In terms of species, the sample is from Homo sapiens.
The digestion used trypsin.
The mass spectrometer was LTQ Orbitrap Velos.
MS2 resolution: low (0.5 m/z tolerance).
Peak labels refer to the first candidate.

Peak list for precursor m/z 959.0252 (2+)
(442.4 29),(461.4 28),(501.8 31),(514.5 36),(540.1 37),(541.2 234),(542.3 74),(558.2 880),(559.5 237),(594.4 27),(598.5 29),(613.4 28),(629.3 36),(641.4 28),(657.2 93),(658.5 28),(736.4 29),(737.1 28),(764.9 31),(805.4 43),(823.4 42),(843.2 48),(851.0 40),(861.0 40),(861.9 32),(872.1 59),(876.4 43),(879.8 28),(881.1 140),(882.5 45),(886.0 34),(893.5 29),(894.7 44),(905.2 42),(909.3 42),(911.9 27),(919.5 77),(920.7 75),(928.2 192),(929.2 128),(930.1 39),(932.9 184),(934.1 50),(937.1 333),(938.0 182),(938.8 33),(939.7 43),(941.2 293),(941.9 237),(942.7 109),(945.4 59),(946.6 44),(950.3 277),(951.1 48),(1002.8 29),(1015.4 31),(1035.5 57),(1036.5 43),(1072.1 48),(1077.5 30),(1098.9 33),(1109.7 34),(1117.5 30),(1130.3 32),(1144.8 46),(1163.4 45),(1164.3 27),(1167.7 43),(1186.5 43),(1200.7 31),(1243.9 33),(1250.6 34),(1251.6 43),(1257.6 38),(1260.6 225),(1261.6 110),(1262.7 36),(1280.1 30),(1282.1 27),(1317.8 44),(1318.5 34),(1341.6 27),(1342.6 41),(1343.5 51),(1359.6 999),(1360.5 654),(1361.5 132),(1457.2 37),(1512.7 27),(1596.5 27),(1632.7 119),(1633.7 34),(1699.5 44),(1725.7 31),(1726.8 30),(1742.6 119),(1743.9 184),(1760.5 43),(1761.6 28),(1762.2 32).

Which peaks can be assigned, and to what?
540.1 is b5-H2O, 541.2 is b5-NH3, 542.3 is b5-NH3 iso1, 558.2 is b5, 629.3 is a6, 657.2 is b6, 881.1 is y15²⁺, 882.5 is b8, 1250.6 is b11-H2O, 1251.6 is b11-NH3, 1260.6 is y10, 1261.6 is y10 iso1, 1341.6 is y11-H2O, 1342.6 is y11-NH3, 1359.6 is y11, 1360.5 is y11 iso1, 1512.7 is b13, 1632.7 is y14, 1633.7 is y14 iso1, 1725.7 is b15-NH3, 1726.8 is b15-NH3 iso1, 1743.9 is y15-NH3

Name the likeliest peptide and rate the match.
RKGTDVPKWISIMTER [99%]

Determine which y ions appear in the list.
y10, y11, y14 and y15.

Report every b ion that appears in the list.
b5, b6, b8 and b13.